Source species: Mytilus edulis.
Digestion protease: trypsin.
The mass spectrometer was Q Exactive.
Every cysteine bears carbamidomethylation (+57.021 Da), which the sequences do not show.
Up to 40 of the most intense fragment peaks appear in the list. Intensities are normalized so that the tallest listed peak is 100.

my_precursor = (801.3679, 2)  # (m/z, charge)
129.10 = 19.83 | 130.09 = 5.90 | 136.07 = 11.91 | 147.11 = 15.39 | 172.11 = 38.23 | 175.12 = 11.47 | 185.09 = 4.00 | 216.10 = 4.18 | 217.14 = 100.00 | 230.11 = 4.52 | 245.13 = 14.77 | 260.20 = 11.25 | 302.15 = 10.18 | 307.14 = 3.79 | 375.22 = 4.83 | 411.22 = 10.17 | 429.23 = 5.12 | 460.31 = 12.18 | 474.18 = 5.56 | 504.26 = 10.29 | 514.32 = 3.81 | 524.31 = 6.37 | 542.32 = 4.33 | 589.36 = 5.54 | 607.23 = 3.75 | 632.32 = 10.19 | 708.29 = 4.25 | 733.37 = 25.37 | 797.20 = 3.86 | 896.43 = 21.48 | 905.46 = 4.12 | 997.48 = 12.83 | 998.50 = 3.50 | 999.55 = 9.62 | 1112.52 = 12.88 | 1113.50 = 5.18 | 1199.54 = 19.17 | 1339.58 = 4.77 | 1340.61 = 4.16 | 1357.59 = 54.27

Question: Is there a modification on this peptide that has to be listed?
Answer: The answer is no.

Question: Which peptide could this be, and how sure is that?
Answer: MIGTSDTYTQEDIK
Reliability: almost certain

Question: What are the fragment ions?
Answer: y1-H2O+ 129.10 | y1-NH3+ 130.09 | imm. Y 136.07 | y1+ 147.11 | a2+ 217.14 | internal-TQ 230.11 | b2+ 245.13 | y2+ 260.20 | b3+ 302.15 | y3+ 375.22 | internal-TQED 474.18 | y4+ 504.26 | y5+ 632.32 | y6+ 733.37 | y7+ 896.43 | y8+ 997.48 | y9+ 1112.52 | y10+ 1199.54 | y12-H2O+ 1339.58 | y12+ 1357.59

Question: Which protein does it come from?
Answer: ARHGAP5 (MEDL_21869, A0A8S3RMI4), residues 509 to 522; the same sequence is also encoded elsewhere (other genes: 1).

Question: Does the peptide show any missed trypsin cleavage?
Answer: None were missed.

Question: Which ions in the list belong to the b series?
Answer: b2 and b3.

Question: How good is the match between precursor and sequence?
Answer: Theoretical m/z = 801.3718, thus error = -4.9 ppm.